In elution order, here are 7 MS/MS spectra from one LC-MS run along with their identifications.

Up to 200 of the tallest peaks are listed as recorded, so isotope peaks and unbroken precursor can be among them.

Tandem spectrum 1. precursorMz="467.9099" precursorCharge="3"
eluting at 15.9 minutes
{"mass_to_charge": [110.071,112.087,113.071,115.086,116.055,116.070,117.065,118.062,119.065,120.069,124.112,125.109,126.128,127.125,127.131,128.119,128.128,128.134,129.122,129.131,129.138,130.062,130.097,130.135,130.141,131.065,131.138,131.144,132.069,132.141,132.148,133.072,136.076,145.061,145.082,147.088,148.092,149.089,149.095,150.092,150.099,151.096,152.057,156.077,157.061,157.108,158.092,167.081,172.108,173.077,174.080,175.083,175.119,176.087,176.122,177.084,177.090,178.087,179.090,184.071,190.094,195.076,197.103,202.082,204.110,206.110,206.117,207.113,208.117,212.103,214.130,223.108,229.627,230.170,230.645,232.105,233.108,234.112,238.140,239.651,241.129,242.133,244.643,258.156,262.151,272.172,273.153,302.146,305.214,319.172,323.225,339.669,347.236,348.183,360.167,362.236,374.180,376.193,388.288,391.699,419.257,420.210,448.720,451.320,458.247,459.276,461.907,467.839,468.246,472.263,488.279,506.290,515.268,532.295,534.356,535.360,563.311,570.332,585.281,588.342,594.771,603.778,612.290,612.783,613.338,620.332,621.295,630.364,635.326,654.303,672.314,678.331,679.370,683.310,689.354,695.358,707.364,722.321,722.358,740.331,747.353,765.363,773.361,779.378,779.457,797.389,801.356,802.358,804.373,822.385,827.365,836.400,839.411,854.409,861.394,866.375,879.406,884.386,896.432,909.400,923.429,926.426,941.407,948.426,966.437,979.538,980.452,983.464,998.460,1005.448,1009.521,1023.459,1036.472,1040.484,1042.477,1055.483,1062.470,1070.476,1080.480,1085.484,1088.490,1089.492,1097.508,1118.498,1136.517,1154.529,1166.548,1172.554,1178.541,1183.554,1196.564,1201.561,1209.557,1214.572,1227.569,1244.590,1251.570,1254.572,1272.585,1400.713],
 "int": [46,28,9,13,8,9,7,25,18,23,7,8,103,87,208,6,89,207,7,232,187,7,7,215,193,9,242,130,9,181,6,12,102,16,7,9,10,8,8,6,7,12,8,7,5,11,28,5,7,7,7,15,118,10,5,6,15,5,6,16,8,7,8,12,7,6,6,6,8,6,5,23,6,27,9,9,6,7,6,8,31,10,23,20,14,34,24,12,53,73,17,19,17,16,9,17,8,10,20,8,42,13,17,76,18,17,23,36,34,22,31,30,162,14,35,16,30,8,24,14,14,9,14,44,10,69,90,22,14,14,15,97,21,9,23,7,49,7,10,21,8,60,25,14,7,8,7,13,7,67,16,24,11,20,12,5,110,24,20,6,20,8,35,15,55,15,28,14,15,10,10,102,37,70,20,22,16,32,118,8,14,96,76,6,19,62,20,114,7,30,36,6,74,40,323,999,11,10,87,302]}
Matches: {"[+304.2071]-GGSGGSYGRGSR": "99%"}
Explained intensity: 47%; Bonds covered: 11 of 11; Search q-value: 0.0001; Organism: Homo sapiens
Labelled peaks:
imm R-NH3 112.09
tag reporter 126.13
tag reporter 127.13
tag reporter 127.13
tag reporter 128.13
tag reporter 128.13
tag reporter 129.13
tag reporter 129.14
tag reporter 130.14
tag reporter 130.14
tag reporter 131.14
tag reporter 131.14
tag reporter 132.14
tag reporter 132.15
imm Y 136.08
y1-H2O+ 157.11
y1-NH3+ 158.09
y1+ 175.12
y1+ 13C 176.12
int. GSG-H2O 184.07
int. GSG 202.08
y4-NH3++ 229.63
y4++ 238.14
y2+ 262.15
y3-NH3+ 302.15
intact tag 305.21
y3+ 319.17
y6-NH3++ 339.67
y6++ 348.18
b1+ 362.24
y7++ 391.70
b2+ 419.26
y8++ 420.21
y9++ 448.72
y4-NH3+ 458.25
precursor-H2O+++ 461.91
b3-H2O+ 488.28
b3+ 506.29
y5-NH3+ 515.27
y5+ 532.30
b4+ 563.31
b5+ 620.33
y6-NH3+ 678.33
a6+ 679.37
b6-H2O+ 689.35
y6+ 695.36
b6+ 707.36
y7-NH3+ 765.36
y8-NH3+ 822.39
y8+ 839.41
y9-NH3+ 879.41
y9+ 896.43
y10-NH3+ 966.44
y10+ 983.46
y11-NH3+ 1023.46
y11+ 1040.48

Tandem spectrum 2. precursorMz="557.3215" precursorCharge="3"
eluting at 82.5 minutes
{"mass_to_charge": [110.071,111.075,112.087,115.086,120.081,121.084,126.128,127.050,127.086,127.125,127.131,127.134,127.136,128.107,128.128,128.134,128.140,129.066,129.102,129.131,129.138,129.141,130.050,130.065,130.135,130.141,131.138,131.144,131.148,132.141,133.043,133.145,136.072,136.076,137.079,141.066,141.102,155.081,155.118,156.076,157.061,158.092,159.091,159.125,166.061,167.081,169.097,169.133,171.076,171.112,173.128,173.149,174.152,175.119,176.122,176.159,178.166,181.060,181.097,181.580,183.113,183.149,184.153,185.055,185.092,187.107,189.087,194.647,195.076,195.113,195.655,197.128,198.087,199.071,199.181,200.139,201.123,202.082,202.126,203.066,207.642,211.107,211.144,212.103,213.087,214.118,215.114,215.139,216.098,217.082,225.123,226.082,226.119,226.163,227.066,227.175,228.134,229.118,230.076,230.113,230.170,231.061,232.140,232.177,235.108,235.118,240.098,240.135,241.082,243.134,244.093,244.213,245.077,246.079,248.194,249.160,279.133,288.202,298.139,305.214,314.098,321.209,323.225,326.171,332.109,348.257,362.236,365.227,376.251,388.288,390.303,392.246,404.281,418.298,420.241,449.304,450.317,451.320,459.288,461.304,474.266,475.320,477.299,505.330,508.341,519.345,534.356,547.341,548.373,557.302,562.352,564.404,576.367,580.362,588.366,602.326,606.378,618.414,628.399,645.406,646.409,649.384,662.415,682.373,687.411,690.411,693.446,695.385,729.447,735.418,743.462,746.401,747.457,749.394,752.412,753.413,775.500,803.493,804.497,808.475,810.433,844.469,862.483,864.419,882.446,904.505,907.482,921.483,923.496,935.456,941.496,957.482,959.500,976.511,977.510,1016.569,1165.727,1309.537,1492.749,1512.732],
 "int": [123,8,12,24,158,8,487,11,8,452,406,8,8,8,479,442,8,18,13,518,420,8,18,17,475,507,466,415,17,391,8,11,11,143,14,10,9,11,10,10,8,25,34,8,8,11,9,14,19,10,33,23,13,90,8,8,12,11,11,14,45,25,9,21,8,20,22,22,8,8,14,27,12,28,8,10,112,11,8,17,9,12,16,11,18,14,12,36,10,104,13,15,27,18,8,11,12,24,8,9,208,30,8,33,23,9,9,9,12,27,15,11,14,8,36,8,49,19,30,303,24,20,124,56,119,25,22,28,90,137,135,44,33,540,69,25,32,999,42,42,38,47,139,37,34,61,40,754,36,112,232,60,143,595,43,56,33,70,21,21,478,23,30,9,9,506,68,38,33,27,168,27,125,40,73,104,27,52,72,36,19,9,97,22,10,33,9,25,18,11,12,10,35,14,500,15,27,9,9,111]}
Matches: {"[+304.2071]-LEVTDDLEK[+304.2071]": "99%"}
Explained intensity: 69%; Bonds covered: 8 of 8; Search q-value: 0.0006; Organism: Mus musculus
Labelled peaks:
tag reporter 126.13
tag reporter 127.13
tag reporter 127.13
tag reporter 127.13
tag reporter 127.14
tag reporter 128.13
tag reporter 128.13
tag reporter 128.14
tag reporter 129.13
tag reporter 129.14
tag reporter 129.14
tag reporter 130.14
tag reporter 130.14
tag reporter 131.14
tag reporter 131.14
tag reporter 131.15
tag reporter 132.14
tag reporter 133.15
int. VT-CO 173.13
int. VT-H2O 183.11
int. TD-CO 189.09
int. TD-H2O 199.07
int. VT 201.12
int. VT 13C 202.13
int. DD-CO 203.07
int. EV-H2O 211.11
int. LE-CO 215.14
int. TD 217.08
int. LE-H2O 225.12
y1++ 226.16
int. EV 229.12
int. DD 231.06
int. LE 243.13
intact tag 305.21
int. TDD-H2O 314.10
int. TDD 332.11
a1+ 390.30
b1+ 418.30
y1+ 451.32
a2+ 519.35
b2+ 547.34
y2-H2O+ 562.35
y2+ 580.36
a3+ 618.41
b3-H2O+ 628.40
b3+ 646.41
y3+ 693.45
b4-H2O+ 729.45
b4+ 747.46
y4+ 808.48
b5-H2O+ 844.47
b5+ 862.48
y5+ 923.50
b6-H2O+ 959.50
b6+ 977.51

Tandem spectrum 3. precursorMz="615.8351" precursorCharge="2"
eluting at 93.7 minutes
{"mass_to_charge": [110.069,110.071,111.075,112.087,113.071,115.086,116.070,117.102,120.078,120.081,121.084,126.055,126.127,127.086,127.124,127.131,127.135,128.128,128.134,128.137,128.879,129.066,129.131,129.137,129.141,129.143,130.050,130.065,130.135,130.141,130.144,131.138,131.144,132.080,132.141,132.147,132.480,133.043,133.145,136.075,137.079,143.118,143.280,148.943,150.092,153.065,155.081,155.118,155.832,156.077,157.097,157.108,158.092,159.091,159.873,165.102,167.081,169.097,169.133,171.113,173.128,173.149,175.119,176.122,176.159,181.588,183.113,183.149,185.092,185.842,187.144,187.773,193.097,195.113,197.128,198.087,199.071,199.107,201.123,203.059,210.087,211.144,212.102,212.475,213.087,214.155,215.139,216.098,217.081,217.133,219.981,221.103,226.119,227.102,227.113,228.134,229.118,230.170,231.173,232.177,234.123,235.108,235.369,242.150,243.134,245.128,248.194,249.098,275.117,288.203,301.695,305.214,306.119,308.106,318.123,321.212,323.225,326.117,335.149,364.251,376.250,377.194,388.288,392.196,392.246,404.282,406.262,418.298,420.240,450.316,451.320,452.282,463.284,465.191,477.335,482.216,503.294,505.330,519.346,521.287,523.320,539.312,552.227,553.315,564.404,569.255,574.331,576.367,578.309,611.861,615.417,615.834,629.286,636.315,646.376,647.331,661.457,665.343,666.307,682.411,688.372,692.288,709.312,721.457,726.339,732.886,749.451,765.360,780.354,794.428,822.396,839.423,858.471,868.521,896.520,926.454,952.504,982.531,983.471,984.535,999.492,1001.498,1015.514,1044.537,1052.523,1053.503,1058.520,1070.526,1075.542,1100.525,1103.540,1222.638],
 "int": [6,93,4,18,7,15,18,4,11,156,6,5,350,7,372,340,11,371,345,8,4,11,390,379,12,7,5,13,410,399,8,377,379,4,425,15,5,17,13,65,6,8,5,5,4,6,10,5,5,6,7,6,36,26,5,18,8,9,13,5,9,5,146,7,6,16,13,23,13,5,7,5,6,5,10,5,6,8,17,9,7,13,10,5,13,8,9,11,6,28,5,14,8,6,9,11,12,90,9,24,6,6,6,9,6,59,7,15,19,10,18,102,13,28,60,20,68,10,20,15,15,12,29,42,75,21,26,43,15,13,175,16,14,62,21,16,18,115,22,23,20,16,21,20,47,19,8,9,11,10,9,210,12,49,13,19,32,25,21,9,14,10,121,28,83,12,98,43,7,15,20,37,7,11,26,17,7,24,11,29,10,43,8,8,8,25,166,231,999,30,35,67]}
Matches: {"[+304.2071]-SLPFFC[+57.0215]R": "99%"}
Explained intensity: 62%; Bonds covered: 6 of 6; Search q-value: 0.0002; Organism: Mus musculus
Labelled peaks:
imm R-NH3 112.09
imm F 120.08
imm F 13C 121.08
tag reporter 126.13
tag reporter 127.12
tag reporter 127.13
tag reporter 127.14
tag reporter 128.13
tag reporter 128.13
tag reporter 128.14
tag reporter 129.13
tag reporter 129.14
tag reporter 129.14
tag reporter 129.14
tag reporter 130.14
tag reporter 130.14
tag reporter 130.14
tag reporter 131.14
tag reporter 131.14
tag reporter 132.14
tag reporter 132.15
imm C(cam) 133.04
tag reporter 133.15
y1-H2O+ 157.11
y1-NH3+ 158.09
y1+ 175.12
y1+ 13C 176.12
intact tag 305.21
y2-NH3+ 318.12
y2+ 335.15
a1+ 364.25
int. PFF 392.20
b1+ 392.25
y3-NH3+ 465.19
a2+ 477.34
y3+ 482.22
b2+ 505.33
int. PFFC[+57.0215] 552.23
precursor++ 615.83
y4+ 629.29
y5-NH3+ 709.31
a4+ 721.46
y5+ 726.34
b4+ 749.45
y6-NH3+ 822.40
y6+ 839.42
a5+ 868.52
b5+ 896.52

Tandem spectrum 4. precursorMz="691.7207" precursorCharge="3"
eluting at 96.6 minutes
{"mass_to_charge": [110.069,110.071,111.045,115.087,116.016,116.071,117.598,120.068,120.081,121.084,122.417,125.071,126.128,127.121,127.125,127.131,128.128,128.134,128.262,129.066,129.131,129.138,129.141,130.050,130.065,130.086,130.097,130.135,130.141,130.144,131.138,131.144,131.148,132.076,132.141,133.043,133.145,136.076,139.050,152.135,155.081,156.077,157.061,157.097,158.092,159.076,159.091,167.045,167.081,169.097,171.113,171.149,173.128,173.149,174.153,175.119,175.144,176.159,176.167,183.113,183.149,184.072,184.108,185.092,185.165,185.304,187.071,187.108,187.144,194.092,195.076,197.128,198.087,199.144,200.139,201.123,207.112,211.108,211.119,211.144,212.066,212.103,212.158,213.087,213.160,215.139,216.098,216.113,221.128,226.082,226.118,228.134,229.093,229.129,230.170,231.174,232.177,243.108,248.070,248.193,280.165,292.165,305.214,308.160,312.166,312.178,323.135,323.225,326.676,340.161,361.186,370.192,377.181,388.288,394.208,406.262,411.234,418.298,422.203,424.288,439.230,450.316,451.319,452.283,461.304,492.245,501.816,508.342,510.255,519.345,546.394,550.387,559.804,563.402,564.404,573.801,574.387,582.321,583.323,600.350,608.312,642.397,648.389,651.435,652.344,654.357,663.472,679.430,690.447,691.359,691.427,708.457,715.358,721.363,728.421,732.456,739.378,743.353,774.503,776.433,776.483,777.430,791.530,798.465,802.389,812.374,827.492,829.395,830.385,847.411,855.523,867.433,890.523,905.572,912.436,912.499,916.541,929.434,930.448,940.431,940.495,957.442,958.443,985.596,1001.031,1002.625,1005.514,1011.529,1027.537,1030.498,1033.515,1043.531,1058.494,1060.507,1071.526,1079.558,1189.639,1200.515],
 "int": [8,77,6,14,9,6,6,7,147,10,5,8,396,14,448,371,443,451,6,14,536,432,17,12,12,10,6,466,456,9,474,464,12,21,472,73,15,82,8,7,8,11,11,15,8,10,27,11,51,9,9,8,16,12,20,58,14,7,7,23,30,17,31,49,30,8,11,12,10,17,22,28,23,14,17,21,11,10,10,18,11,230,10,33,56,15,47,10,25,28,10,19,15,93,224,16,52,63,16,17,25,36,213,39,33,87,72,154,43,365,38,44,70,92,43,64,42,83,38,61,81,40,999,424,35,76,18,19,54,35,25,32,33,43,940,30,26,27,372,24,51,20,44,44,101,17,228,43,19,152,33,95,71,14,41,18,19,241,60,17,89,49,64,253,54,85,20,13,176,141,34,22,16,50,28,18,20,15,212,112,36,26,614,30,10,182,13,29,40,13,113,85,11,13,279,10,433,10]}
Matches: {"[+304.2071]-FMC[+57.0215]SQLPNQVLK[+304.2071]": "99%"}
Explained intensity: 71%; Bonds covered: 11 of 11; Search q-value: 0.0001; Organism: Mus musculus
Labelled peaks:
imm F 120.08
imm F 13C 121.08
tag reporter 126.13
tag reporter 127.12
tag reporter 127.13
tag reporter 127.13
tag reporter 128.13
tag reporter 128.13
tag reporter 129.13
tag reporter 129.14
tag reporter 129.14
tag reporter 130.14
tag reporter 130.14
tag reporter 130.14
tag reporter 131.14
tag reporter 131.14
tag reporter 131.15
tag reporter 132.14
imm C(cam) 133.04
tag reporter 133.15
int. LP-CO 183.15
int. PN-CO 184.11
int. VL-CO 185.17
int. SQ-H2O 198.09
int. QV-CO 200.14
int. LP 211.14
int. PN 212.10
int. VL 213.16
int. SQ 216.10
int. QV 228.13
int. NQ 243.11
int. C[+57.0215]S 248.07
intact tag 305.21
int. PNQ 340.16
a1+ 424.29
int. PNQV 439.23
y1+ 451.32
b1+ 452.28
y6++ 501.82
y2-H2O+ 546.39
y2+ 564.40
b2+ 583.32
y3+ 663.47
a3+ 715.36
b3+ 743.35
y4-NH3+ 774.50
y4+ 791.53
a4+ 802.39
b4-H2O+ 812.37
b4+ 830.39
y5+ 905.57
a5+ 930.45
b5-H2O+ 940.43
b5+ 958.44
y6-NH3+ 985.60
y6+ 1002.63
a6+ 1043.53
b6+ 1071.53

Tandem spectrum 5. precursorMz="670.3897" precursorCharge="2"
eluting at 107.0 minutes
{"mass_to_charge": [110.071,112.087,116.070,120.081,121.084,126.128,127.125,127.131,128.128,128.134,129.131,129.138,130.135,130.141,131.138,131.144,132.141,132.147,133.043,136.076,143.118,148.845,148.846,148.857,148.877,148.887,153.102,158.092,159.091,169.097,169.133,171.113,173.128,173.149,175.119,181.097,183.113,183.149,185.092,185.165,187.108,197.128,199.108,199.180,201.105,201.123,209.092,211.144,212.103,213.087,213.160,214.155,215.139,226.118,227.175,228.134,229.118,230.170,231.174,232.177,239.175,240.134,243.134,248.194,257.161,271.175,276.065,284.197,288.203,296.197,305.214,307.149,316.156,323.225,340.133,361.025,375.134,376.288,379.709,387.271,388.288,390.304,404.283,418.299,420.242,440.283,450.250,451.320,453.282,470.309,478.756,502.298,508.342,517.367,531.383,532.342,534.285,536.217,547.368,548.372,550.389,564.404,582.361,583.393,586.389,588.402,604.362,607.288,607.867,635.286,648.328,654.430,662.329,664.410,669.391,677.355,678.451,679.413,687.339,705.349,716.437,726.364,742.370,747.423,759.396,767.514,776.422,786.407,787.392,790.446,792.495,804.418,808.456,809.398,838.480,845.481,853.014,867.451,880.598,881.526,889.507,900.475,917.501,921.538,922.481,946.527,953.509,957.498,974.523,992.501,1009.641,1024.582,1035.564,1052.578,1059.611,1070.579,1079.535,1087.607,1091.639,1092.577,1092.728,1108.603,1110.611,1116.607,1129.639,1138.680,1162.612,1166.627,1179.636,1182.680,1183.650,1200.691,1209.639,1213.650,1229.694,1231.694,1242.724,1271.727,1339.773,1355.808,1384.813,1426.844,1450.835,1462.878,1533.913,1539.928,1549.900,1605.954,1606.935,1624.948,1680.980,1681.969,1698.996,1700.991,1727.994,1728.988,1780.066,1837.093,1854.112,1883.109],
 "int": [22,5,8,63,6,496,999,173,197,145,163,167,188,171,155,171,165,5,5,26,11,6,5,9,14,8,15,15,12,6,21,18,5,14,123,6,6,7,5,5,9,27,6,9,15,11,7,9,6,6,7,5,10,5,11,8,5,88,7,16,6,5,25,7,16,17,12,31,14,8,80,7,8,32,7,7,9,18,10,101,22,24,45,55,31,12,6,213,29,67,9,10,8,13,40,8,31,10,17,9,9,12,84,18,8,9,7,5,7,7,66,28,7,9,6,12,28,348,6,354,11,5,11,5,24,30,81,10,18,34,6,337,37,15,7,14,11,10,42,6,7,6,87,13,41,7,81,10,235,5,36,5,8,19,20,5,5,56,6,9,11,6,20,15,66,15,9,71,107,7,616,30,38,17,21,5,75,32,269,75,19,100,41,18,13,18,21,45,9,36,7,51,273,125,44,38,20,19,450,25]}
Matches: {"[+304.2071]-ILFC[+57.0215]DVLR": "90%"}
Explained intensity: 41%; Bonds covered: 7 of 7; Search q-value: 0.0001; Organism: Mus musculus
Labelled peaks:
imm R-NH3 112.09
imm F 120.08
imm F 13C 121.08
tag reporter 126.13
tag reporter 127.13
tag reporter 127.13
tag reporter 128.13
tag reporter 128.13
tag reporter 129.13
tag reporter 129.14
tag reporter 130.14
tag reporter 130.14
tag reporter 131.14
tag reporter 131.14
tag reporter 132.14
tag reporter 132.15
imm C(cam) 133.04
y1-NH3+ 158.09
y1+ 175.12
y2-NH3+ 271.18
y2+ 288.20
intact tag 305.21
y3+ 387.27
a1+ 390.30
b1+ 418.30
y4+ 502.30
b2+ 531.38
y5+ 662.33
b3+ 678.45
y6+ 809.40
b4+ 838.48
y7+ 922.48
b5+ 953.51
a6+ 1024.58
b6+ 1052.58
precursor+ 1339.77

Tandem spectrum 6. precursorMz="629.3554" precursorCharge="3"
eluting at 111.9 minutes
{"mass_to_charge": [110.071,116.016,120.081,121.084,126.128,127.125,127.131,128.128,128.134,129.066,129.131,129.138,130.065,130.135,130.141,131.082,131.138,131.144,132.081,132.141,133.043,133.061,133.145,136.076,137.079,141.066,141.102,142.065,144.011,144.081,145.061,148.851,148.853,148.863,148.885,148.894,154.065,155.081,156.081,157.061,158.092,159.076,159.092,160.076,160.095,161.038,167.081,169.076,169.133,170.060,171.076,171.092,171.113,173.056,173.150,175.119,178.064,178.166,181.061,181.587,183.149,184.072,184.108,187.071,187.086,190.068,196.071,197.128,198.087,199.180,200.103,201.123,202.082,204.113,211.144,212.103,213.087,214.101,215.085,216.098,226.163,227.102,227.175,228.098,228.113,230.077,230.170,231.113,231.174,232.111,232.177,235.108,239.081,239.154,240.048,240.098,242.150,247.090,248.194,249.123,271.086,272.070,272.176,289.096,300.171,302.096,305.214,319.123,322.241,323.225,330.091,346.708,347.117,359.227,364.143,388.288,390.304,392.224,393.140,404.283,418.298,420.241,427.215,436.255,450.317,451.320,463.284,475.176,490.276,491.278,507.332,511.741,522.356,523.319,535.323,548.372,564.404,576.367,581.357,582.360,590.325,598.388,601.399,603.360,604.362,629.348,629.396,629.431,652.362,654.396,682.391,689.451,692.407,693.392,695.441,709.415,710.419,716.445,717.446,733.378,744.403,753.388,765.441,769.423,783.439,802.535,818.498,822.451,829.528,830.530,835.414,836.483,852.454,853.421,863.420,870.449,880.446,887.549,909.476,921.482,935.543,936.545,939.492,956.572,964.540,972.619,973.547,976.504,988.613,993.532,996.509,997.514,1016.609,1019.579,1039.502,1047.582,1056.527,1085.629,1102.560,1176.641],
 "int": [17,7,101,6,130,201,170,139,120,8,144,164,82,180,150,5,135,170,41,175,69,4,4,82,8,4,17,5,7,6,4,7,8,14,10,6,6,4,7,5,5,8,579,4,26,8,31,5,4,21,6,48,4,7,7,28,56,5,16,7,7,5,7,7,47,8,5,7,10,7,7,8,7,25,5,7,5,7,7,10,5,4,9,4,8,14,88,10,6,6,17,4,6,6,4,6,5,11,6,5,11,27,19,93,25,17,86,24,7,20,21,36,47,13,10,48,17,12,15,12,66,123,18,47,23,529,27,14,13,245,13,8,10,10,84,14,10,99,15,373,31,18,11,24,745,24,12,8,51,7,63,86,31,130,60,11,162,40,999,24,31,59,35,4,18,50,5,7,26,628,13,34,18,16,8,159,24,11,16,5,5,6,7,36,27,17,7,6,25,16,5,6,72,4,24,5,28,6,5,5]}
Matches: {"[+304.2071]-DALLLWC[+57.0215]QMK[+304.2071]": "99%"}
Explained intensity: 74%; Bonds covered: 9 of 9; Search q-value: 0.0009
Labelled peaks:
tag reporter 126.13
tag reporter 127.13
tag reporter 127.13
tag reporter 128.13
tag reporter 128.13
tag reporter 129.13
tag reporter 129.14
tag reporter 130.14
tag reporter 130.14
tag reporter 131.14
tag reporter 131.14
tag reporter 132.14
imm C(cam) 133.04
tag reporter 133.15
imm W 159.09
imm W 13C 160.10
int. LL-CO 199.18
y1++ 226.16
int. LL 227.18
int. LW-CO 272.18
int. C[+57.0215]Q 289.10
int. LW 300.17
intact tag 305.21
int. WC[+57.0215]-CO 319.12
int. WC[+57.0215] 347.12
b1+ 420.24
y4-NH3++ 427.22
y1+ 451.32
a2+ 463.28
int. WC[+57.0215]Q 475.18
b2+ 491.28
a3+ 576.37
y2+ 582.36
b3+ 604.36
a4+ 689.45
y3-H2O+ 692.41
y3-NH3+ 693.39
y3+ 710.42
b4+ 717.45
a5+ 802.54
b5+ 830.53
y4-NH3+ 853.42
y4+ 870.45
a6+ 988.61
b6+ 1016.61
y5-NH3+ 1039.50
y5+ 1056.53
b7+ 1176.64

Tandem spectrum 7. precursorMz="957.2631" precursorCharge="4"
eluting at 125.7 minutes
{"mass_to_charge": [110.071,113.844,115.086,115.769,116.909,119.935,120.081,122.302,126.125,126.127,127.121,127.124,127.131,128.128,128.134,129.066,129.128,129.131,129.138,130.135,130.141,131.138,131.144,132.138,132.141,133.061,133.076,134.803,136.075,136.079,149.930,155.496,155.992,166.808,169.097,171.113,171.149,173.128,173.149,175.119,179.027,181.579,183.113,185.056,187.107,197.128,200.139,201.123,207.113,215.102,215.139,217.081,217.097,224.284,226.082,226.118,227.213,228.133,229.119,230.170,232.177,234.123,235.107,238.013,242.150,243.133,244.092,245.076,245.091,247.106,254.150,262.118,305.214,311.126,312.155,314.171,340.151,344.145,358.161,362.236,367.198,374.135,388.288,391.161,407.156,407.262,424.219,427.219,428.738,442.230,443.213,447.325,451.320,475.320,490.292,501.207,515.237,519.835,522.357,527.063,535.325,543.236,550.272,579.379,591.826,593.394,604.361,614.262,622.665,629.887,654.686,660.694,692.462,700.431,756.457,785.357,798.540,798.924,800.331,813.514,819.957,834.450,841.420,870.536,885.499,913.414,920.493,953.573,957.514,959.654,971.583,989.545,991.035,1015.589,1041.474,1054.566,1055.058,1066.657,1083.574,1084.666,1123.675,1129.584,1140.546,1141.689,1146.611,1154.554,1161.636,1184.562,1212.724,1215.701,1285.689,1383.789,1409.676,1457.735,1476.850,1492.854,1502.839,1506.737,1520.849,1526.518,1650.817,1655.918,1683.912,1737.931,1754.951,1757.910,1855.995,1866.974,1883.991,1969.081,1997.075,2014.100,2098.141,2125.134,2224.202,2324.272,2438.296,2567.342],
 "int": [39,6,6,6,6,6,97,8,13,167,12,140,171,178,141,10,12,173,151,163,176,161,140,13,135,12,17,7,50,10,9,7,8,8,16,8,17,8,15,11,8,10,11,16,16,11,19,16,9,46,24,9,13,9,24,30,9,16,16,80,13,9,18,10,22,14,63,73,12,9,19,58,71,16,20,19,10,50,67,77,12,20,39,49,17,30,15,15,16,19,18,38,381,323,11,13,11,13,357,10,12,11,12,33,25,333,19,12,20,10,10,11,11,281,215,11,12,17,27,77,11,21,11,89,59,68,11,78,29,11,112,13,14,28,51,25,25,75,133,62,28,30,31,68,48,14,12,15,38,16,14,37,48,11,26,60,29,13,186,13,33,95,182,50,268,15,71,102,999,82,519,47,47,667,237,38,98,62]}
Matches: {"[+304.2071]-GLPQLGTLGAGNHYAEIQVVDEIFNEYAAK[+304.2071]": "99%"}
Explained intensity: 85%; Bonds covered: 25 of 29; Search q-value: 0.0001; Organism: Mus musculus
Labelled peaks:
imm H 110.07
imm F 120.08
tag reporter 126.13
tag reporter 126.13
tag reporter 127.12
tag reporter 127.12
tag reporter 127.13
tag reporter 128.13
tag reporter 128.13
int. GA 129.07
tag reporter 129.13
tag reporter 129.13
tag reporter 129.14
tag reporter 130.14
tag reporter 130.14
tag reporter 131.14
tag reporter 131.14
tag reporter 132.14
tag reporter 132.14
imm Y 136.08
int. LG 171.11
int. VD-CO 187.11
int. TL-H2O 197.13
int. QV-CO 200.14
int. YA-CO 207.11
int. VD 215.10
int. TL 215.14
int. DE-CO 217.08
int. NE-H2O 226.08
int. PQ 226.12
int. QV 228.13
int. FN-CO 234.12
int. YA 235.11
int. QL 242.15
int. EI 243.13
int. NE 244.09
int. DE 245.08
int. FN 262.12
intact tag 305.21
int. AEI 314.17
int. DEI-H2O 340.15
int. VDE 344.15
int. DEI 358.16
b1+ 362.24
int. FNE 391.16
int. NEY 407.16
int. AEIQ 442.23
int. VVDE 443.21
a2+ 447.33
y1+ 451.32
b2+ 475.32
int. HYAE 501.21
y2+ 522.36
y3+ 593.39
b4+ 700.43
y4+ 756.46
b5+ 813.51
b6+ 870.54
y5+ 885.50
b7-H2O+ 953.57
b7+ 971.58
b18-NH3++ 1054.57
b8-H2O+ 1066.66
b8+ 1084.67
b9-H2O+ 1123.68
y7-NH3+ 1129.58
b9+ 1141.69
y7+ 1146.61
b10+ 1212.72
b12+ 1383.79
a13+ 1492.85
b13-H2O+ 1502.84
b13+ 1520.85
a14+ 1655.92
b14+ 1683.91
b15-NH3+ 1737.93
b15+ 1754.95
a16+ 1856.00
b16-NH3+ 1866.97
b16+ 1883.99
a17+ 1969.08
b17+ 1997.08
b18+ 2125.13
b19+ 2224.20
b21+ 2438.30
b22+ 2567.34

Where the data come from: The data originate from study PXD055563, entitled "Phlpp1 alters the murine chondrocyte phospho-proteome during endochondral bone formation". Taxon: Mus musculus. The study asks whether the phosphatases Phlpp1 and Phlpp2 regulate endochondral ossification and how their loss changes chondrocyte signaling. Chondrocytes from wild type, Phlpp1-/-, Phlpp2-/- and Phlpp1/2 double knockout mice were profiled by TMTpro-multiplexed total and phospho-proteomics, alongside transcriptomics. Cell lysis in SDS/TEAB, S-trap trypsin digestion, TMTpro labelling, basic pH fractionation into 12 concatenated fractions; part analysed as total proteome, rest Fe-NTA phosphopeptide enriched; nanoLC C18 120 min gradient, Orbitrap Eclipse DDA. Recorded for this sample: material: chondrocytes; extract: total protein (unenriched); fraction: 07. The peptides result from digestion with trypsin.